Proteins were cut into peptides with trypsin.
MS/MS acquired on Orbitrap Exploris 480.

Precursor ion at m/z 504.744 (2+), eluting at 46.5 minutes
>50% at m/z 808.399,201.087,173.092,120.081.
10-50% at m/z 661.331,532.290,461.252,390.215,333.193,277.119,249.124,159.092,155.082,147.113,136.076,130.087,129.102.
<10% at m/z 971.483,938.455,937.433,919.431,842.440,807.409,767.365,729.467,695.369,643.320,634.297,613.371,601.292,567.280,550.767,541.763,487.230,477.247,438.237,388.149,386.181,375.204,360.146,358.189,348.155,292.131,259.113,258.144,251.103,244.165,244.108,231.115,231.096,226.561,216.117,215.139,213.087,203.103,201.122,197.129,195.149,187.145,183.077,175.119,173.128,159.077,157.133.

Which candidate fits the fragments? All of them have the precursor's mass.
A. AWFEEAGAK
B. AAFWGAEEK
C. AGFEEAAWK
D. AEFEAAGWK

AEFEAAGWK, labeled D.

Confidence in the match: confident
Peak annotations:
173.092	a2
120.081	immonium F
808.399	y7
201.087	b2
532.290	y5
129.102	y1-18
661.331	y6
147.113	y1
390.215	y3
461.252	y4
249.124	int(EF-28)
277.119	int(EF)
159.092	immonium W
333.193	y2
130.087	y1-17
348.155	b3
643.320	y6-18
183.077	b2-18
919.431	y8-18
244.108	int(GW)
386.181	int(AAGW)
Apparently also in the isolation window: EALTEEFKEYQK/3 at m/z 505.59, with y3 438.237, y4 567.280, y5 695.369, y6 842.440, y7 971.483